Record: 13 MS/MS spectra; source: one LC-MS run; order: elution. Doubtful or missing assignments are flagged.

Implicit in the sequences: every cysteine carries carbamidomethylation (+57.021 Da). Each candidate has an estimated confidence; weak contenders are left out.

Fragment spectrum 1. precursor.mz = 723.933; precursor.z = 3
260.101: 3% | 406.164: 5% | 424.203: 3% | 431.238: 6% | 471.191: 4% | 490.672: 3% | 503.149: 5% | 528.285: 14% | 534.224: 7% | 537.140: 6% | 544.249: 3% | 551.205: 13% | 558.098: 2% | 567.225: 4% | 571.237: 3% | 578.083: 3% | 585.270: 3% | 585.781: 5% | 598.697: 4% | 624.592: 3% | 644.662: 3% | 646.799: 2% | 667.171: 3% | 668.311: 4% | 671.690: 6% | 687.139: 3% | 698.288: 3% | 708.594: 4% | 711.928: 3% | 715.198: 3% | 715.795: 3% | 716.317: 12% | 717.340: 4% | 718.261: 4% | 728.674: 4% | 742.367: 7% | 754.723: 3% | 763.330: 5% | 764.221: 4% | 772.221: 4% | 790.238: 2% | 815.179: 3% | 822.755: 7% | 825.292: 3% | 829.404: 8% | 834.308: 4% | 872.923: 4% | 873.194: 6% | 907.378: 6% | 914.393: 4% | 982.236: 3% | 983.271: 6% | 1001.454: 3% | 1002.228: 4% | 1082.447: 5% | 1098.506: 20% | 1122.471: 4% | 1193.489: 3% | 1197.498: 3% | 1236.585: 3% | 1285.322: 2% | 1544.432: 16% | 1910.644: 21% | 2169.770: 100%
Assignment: MQEDEEGEAPGDSDVPANAR + an iron(III) ion in place of three protons (+52.911 Da) (site open)
Reliability: 40%
Could also be: something unlisted (60%)
Peak identities:
- y4, 431.238
- y5, 528.285
- y7, 742.367
- y8, 829.404
- y10, 1001.454
- y11, 1098.506
- y12^2, 585.270
- y18, 1910.644
- b2, 260.101
- b6, 815.179
- parent-17^3, 718.261
- parent, 2169.770

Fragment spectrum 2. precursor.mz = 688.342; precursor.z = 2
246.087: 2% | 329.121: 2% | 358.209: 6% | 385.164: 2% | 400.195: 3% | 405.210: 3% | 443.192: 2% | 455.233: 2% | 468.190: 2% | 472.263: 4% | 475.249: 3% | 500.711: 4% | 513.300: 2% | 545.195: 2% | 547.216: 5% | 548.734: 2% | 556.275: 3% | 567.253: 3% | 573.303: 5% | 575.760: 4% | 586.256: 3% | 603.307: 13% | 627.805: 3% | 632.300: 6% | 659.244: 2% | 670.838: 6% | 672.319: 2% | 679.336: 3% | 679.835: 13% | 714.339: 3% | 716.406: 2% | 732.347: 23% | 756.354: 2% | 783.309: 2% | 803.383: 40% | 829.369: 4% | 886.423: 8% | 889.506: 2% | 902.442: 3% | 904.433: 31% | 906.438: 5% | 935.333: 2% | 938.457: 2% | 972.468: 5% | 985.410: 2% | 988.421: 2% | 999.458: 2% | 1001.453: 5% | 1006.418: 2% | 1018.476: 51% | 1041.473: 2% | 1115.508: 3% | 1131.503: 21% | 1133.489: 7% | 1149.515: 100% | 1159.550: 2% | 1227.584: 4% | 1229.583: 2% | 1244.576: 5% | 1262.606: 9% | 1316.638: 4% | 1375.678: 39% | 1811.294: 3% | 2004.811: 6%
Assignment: ILMNTAEQADAAK
Reliability: 99%
Could also be: -
Peak identities:
- y5, 475.249
- y6, 603.307
- y7, 732.347
- y8, 803.383
- y9, 904.433
- y10, 1018.476
- y11, 1149.515
- y12, 1262.606
- b3, 358.209
- b4, 472.263
- b5, 573.303
- b9, 972.468
- b12, 1229.583
- y7-18, 714.339
- y9-18, 886.423
- y10-17, 1001.453
- y11-18, 1131.503
- y12-18, 1244.576
- b4-17, 455.233
- b5-17, 556.275
- b7-17, 756.354
- parent-18^2, 679.336
- parent-17^2, 679.835
- parent, 1375.678

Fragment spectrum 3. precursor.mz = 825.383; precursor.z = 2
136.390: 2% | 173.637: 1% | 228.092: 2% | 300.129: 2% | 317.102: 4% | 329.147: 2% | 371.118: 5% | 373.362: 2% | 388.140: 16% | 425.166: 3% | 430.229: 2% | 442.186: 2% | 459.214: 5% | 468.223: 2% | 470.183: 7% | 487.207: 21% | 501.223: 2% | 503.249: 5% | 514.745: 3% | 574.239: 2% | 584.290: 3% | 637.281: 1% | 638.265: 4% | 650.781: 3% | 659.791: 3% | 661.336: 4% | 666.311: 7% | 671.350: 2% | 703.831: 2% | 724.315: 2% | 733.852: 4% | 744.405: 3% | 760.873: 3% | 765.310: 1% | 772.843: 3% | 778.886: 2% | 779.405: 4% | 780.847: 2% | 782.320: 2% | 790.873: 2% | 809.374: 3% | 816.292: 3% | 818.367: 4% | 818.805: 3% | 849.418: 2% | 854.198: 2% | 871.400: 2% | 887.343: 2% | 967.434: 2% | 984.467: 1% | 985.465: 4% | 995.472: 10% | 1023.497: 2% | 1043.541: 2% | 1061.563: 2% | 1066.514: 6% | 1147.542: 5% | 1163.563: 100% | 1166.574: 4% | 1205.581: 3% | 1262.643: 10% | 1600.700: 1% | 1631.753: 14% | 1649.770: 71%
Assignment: ANSDVPASEIYGNNAK
Reliability: 90%
Could also be: -
Peak identities:
- y5, 503.249
- y6, 666.311
- y7, 779.405
- y9, 995.472
- y10, 1066.514
- y11, 1163.563
- y12, 1262.643
- b4, 388.140
- b5, 487.207
- b10, 984.467
- b11, 1147.542
- b4-17, 371.118
- b5-17, 470.183
- b7-18, 637.281
- b7-17, 638.265
- b8-18, 724.315
- b10-17, 967.434
- a5, 459.214
- parent, 1649.770
- int. NNA, 300.129

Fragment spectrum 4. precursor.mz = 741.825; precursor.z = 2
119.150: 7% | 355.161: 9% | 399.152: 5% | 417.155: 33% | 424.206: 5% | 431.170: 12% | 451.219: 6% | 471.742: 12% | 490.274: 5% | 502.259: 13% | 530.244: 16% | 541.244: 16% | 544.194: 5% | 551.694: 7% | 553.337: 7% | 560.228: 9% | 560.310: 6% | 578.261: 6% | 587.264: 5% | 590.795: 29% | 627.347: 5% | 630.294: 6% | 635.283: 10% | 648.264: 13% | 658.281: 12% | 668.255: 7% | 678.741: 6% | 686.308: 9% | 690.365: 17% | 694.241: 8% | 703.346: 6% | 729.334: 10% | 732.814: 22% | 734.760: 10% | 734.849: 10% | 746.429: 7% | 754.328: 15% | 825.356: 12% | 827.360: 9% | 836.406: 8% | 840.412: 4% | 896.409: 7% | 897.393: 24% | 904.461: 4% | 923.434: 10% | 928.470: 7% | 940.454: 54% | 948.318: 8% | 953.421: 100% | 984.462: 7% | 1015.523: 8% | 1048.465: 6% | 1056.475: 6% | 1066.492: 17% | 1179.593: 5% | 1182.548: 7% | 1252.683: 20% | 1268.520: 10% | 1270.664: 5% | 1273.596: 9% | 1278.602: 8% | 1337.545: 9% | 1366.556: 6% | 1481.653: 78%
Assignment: VDSDIGAASEEFDK
Reliability: 75%
Could also be: something unlisted (25%)
Peak identities:
- y6, 754.328
- y7, 825.356
- y8, 896.409
- y9, 953.421
- y10, 1066.492
- b4, 417.155
- b5, 530.244
- b6, 587.264
- b8, 729.334
- y13-17, 1366.556
- b4-18, 399.152
- parent-18^2, 732.814

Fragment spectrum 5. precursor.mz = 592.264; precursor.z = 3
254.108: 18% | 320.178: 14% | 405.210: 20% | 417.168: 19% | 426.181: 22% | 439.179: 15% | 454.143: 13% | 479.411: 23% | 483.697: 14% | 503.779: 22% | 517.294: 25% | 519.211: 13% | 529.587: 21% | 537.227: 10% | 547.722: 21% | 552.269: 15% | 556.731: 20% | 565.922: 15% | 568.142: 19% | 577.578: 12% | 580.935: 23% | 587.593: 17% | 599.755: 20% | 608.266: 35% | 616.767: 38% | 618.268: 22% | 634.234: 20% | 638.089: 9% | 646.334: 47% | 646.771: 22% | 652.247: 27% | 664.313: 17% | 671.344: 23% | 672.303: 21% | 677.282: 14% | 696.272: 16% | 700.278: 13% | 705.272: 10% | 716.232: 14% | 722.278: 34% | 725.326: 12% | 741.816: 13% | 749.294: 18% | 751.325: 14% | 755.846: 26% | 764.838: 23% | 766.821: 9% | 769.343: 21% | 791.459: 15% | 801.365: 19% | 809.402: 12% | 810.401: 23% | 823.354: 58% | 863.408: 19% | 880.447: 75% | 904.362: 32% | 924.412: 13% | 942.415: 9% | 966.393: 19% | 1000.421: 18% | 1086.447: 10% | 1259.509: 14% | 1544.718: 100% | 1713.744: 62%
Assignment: ETAQLEAQAYELEQK + an aluminium ion in place of three protons (+23.958 Da) (site open)
Reliability: 90%
Could also be: -
Peak identities:
- y4, 517.294
- y5, 646.334
- y6, 809.402
- y6^2, 405.210
- y7, 880.447
- y10^2, 616.767
- y13, 1544.718
- b6, 696.272
- b9, 966.393
- y7-17, 863.408
- y10-17^2, 608.266
- y11-18^2, 664.313
- b7-18, 749.294

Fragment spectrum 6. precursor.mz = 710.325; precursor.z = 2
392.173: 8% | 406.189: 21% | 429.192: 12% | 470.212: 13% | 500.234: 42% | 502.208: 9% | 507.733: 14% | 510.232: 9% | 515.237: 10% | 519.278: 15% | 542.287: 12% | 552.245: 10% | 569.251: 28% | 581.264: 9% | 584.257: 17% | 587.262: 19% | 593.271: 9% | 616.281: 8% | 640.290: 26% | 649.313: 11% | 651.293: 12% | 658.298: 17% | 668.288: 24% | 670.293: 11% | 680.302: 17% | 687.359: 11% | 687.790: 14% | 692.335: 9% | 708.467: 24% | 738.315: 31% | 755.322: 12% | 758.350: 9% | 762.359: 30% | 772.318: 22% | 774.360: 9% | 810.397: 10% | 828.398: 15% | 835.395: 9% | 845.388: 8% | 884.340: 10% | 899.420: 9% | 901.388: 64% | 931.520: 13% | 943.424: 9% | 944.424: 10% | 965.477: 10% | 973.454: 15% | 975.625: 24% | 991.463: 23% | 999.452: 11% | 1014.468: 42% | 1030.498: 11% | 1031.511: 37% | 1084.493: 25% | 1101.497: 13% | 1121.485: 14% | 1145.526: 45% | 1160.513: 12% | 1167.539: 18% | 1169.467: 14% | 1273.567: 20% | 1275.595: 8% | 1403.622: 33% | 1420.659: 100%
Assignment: ADLEASANELSTAQ
Reliability: 99%
Could also be: -
Peak identities:
- y4, 406.189
- y5, 519.278
- y7, 762.359
- y10, 991.463
- b4, 429.192
- b5, 500.234
- b6, 587.262
- b7, 658.298
- b9, 901.388
- b10, 1014.468
- b11, 1101.497
- b13, 1273.567
- y10-18, 973.454
- b6-18, 569.251
- b7-18, 640.290
- b8-17, 755.322

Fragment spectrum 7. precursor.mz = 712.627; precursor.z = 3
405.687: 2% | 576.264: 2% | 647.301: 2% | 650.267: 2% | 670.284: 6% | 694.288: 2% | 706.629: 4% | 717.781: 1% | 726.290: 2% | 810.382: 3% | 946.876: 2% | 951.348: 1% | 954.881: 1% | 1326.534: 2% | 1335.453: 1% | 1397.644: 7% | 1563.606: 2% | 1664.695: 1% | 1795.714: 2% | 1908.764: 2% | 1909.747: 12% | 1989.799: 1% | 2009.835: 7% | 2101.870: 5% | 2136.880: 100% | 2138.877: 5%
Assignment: GAVDETLPNYGGVYAGNGSNK with an iron(III) ion in place of three protons (+52.911 Da); the site is not settled
Reliability: 40%
Could also be: something unlisted (60%)
Peak identities:
- y6, 576.264
- y7, 647.301
- y8, 810.382
- y8^2, 405.687
- y14, 1397.644
- y18, 1908.764
- y18^2, 954.881
- b13, 1326.534
- b20, 1989.799
- parent-18^3, 706.629

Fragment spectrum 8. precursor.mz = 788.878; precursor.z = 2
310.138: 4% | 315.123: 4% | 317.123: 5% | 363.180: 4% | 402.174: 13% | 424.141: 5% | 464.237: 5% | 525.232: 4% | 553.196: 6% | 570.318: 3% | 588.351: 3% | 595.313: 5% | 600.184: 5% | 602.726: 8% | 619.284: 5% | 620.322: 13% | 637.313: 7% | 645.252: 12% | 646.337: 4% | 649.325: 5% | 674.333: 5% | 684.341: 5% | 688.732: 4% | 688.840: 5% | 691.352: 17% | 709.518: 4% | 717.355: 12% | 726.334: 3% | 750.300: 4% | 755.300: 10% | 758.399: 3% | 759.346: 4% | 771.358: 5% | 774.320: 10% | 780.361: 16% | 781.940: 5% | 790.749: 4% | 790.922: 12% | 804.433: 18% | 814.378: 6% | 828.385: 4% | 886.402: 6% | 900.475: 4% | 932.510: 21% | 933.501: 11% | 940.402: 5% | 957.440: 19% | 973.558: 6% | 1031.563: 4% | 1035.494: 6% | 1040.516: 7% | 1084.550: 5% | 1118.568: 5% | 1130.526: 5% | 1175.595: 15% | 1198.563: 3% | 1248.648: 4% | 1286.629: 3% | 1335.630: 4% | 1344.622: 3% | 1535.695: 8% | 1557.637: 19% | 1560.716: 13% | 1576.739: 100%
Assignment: GSEQGWQLAGSLESK
Reliability: 90%
Could also be: -
Peak identities:
- y3, 363.180
- y6, 620.322
- y7, 691.352
- y8, 804.433
- y9, 932.510
- y10, 1118.568
- y11, 1175.595
- b6, 645.252
- b8, 886.402
- b9, 957.440
- y7-17, 674.333
- y12-17, 1286.629
- b7-18, 755.300
- b9-17, 940.402
- parent-17^2, 780.361
- parent, 1576.739

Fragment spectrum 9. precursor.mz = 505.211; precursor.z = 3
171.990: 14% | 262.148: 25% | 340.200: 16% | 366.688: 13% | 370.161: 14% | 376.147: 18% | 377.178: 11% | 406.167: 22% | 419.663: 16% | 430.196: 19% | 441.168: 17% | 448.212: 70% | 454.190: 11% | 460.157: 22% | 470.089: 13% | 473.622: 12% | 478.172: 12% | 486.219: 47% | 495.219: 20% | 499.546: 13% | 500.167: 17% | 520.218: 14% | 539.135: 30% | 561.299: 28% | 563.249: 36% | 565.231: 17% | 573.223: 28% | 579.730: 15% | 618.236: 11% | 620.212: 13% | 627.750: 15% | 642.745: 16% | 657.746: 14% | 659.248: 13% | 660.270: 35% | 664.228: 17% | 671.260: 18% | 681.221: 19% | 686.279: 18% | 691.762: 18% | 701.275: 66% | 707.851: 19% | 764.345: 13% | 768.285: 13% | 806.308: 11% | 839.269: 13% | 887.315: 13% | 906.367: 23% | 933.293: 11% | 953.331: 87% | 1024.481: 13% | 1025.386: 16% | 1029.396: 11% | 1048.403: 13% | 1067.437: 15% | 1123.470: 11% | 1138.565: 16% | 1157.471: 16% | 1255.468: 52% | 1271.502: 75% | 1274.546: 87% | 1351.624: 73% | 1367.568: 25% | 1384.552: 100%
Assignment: LEQDVLSDIADSR with an iron(III) ion in place of three protons (+52.911 Da); the site is not settled
Reliability: 90%
Could also be: -
Peak identities:
- y2, 262.148
- y3, 377.178
- y4, 448.212
- y5, 561.299
- y11, 1271.502
- b4, 539.135
- b8, 953.331
- y4-18, 430.196
- y11-17^2, 627.750
- y12-18^2, 691.762
- b9-18, 1048.403
- parent-17^3, 499.546

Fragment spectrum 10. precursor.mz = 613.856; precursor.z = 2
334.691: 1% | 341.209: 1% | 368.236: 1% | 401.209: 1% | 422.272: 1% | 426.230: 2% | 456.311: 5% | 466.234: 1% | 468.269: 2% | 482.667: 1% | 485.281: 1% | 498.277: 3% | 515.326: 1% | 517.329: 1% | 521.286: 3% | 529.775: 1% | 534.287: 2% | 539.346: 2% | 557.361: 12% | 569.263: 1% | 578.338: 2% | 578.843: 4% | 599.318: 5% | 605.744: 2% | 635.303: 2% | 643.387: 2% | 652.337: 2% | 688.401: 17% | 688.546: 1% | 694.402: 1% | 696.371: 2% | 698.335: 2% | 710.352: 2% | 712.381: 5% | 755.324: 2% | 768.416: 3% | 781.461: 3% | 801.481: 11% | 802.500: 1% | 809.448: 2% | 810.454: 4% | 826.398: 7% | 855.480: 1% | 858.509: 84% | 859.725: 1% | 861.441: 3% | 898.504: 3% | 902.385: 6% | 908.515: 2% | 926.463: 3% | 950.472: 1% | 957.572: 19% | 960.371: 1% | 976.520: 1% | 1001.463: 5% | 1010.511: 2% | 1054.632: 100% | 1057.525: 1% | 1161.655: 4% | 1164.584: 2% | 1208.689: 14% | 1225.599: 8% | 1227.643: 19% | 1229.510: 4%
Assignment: ATPVGLMTPIVK
Reliability: 99%
Could also be: -
Peak identities:
- y4, 456.311
- y5, 557.361
- y6, 688.401
- y7, 801.481
- y8, 858.509
- y9, 957.572
- y10, 1054.632
- y11^2, 578.338
- b5, 426.230
- y5-18, 539.346
- b7-18, 652.337
- int. PVGLMT, 599.318

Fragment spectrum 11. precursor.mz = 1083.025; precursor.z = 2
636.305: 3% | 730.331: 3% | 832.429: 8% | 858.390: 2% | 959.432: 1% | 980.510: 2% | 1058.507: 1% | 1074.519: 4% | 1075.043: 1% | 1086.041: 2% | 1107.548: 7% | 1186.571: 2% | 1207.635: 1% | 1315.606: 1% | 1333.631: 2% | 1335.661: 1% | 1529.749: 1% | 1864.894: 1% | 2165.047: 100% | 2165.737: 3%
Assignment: TTVADNQQTVQFPVFQGER
Reliability: 90%
Could also be: -
Peak identities:
- y5, 636.305
- y7, 832.429
- y9, 1107.548
- b7, 730.331
- b8, 858.390
- b9, 959.432
- b10, 1058.507
- b11, 1186.571
- b12, 1333.631
- b14, 1529.749
- b12-18, 1315.606
- parent-17^2, 1074.519
- parent, 2165.047

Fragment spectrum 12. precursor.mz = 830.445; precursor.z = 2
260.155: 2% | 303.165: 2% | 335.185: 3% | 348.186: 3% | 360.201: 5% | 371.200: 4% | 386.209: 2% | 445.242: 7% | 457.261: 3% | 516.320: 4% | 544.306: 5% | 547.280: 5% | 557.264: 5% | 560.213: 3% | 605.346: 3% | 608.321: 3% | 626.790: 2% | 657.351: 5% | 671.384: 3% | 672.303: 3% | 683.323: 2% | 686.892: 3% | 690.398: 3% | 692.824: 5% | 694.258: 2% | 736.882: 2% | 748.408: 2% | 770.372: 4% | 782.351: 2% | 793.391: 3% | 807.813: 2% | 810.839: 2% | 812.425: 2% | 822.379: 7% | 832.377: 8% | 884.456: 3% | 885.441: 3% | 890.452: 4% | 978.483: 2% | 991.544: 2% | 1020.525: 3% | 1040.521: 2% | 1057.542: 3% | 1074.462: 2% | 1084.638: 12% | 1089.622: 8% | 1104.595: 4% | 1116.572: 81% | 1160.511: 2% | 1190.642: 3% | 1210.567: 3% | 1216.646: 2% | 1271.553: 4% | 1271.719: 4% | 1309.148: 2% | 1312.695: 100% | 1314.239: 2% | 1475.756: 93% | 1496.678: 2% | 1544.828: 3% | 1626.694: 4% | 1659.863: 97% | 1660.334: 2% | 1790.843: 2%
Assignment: LAYPVPEAEELLTSK
Reliability: 65%
Could also be: something unlisted (35%)
Peak identities:
- y3, 335.185
- y6, 690.398
- y10, 1116.572
- y11^2, 608.321
- y12, 1312.695
- y13, 1475.756
- b3, 348.186
- b4, 445.242
- b5, 544.306
- parent, 1659.863
- int. ELLT, 457.261

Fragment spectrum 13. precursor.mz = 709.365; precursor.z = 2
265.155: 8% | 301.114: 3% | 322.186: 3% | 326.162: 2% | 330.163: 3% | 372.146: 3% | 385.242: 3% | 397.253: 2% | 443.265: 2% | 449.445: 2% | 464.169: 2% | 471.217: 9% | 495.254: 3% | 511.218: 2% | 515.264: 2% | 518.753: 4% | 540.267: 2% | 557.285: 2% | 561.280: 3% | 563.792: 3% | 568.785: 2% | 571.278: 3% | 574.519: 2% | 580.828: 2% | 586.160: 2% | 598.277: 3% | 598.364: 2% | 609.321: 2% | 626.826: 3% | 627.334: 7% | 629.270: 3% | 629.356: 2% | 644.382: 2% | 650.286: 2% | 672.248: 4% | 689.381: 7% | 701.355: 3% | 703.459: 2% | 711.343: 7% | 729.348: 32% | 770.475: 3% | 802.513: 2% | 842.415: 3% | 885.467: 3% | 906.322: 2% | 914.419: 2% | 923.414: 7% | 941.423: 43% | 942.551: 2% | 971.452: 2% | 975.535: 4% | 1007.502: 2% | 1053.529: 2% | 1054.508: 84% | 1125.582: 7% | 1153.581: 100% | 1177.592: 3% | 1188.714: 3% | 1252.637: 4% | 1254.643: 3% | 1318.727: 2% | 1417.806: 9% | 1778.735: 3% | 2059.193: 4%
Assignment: RGELDGTPDLVVF
Reliability: 99%
Could also be: -
Peak identities:
- y2, 265.155
- y6, 689.381
- b5, 571.278
- b7, 729.348
- b9, 941.423
- b9^2, 471.217
- b10, 1054.508
- b11, 1153.581
- b12, 1252.637
- b12^2, 626.826
- b7-18, 711.343
- b9-18, 923.414
- b10-18^2, 518.753
- b11-17^2, 568.785
- a7, 701.355
- a11, 1125.582

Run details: The sample material stems from Periconia digitata. Mycelium ground in liquid nitrogen, sequential Tris/NaCl/urea/guanidine extraction, reduction, alkylation, trypsin digestion, C18 cleanup; nanoUHPLC timsTOF Pro PASEF DDA, Aurora C18 column, 57 min gradient. Experimental condition: strain: Y3 (CNCM I-4278); material: mycelium. Proteins were digested with trypsin. Which instrument? timsTOF Pro.